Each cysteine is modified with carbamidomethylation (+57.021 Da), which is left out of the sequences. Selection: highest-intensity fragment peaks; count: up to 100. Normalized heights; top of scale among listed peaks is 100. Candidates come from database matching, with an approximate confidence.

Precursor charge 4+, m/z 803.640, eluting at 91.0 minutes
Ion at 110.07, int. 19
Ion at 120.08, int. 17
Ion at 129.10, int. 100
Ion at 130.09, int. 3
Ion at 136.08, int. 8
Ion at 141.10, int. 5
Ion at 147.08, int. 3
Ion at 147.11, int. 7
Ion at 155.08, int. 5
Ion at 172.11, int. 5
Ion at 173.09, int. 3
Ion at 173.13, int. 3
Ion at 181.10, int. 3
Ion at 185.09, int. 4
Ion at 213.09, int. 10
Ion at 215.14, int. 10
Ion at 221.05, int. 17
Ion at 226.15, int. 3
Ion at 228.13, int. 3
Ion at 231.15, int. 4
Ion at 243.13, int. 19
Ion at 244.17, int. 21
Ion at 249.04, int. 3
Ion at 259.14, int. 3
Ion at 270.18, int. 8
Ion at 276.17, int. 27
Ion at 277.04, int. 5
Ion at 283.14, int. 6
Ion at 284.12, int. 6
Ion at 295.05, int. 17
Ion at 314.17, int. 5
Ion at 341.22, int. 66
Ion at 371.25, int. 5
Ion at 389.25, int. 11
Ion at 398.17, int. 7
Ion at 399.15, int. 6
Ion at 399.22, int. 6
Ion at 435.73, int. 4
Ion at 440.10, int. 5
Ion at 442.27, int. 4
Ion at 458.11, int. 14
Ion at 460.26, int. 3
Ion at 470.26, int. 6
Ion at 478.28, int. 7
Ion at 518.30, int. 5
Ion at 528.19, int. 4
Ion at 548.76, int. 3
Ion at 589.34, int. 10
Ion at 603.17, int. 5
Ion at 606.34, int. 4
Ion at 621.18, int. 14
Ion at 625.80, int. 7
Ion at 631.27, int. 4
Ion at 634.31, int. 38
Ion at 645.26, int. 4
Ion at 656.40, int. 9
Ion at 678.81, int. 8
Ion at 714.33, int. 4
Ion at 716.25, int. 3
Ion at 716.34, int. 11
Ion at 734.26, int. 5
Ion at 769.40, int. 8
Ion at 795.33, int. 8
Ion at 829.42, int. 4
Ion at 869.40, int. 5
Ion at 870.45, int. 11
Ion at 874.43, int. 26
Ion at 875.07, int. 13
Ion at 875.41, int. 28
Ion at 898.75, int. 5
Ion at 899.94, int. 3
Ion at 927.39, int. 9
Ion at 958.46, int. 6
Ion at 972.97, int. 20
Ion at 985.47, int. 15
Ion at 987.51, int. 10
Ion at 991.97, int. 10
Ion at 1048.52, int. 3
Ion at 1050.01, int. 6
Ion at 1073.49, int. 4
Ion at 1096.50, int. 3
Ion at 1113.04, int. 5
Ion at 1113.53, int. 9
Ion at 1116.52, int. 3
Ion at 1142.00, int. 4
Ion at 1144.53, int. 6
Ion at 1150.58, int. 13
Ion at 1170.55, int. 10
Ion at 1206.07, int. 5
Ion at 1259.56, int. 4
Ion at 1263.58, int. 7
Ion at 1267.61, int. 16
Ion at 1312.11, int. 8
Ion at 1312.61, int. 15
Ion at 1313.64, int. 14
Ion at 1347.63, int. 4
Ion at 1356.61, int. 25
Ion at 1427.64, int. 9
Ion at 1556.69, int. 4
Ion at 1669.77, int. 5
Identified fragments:
147.11  y1
244.17  y2
341.22  y3
478.28  y4
606.34  y5
769.40  y6
870.45  y7
435.73  y7²⁺
985.47  y8
1113.53  y9
1170.55  y10
1267.61  y11
634.31  y11²⁺
991.97  y17²⁺
1048.52  y18²⁺
1113.04  y19²⁺
1206.07  y21²⁺
1263.58  y22²⁺
1312.11  y23²⁺
875.07  y23³⁺
1347.63  y24²⁺
898.75  y24³⁺
276.17  b2
389.25  b3
518.30  b4
589.34  b5
1116.52  b10
972.97  b17²⁺
1050.01  b19²⁺
869.40  b23³⁺
129.10  y1-H2O
130.09  y1-NH3
226.15  y2-H2O
460.26  y4-H2O
1096.50  y9-NH3
548.76  y9-NH3²⁺
625.80  y11-NH3²⁺
259.14  b2-NH3
371.25  b3-H2O
1427.64  b25-NH3²⁺
155.08  int PG
185.09  int PD-CO
213.09  int PD
215.14  int LE-CO
243.13  int LE
283.14  int PGQ
284.12  int APD
314.17  int LEA
398.17  int DPGQ
399.15  int PDAD
442.27  int KLEA
528.19  int PDADE
716.34  int PRAEFD
110.07  imm H
120.08  imm F
136.08  imm Y
875.41  y23³⁺ iso1
1312.61  y23²⁺ iso1
Rank 1: FKLEAPDADELPRAEFDPGQDTYQHPPK
Assignment confidence: very strong
Next best: none found
Formula: C144H211N37O47 | Calculated monoisotopic mass: 3210.5258 Da | Intensity explained: 69% | Bond coverage: 20 of 27 | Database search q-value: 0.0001 | Source protein: Aconitate hydratase, mitochondrial (ACO2, P20004) | Neutral mass: 3210.531 Da

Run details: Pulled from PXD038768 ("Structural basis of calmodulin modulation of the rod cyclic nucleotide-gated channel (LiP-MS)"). Organism: Bos taurus. Sample details: material: rod outer segment membranes. Peptides were generated by digestion with trypsin. These are HCD spectra acquired on Orbitrap Exploris 480.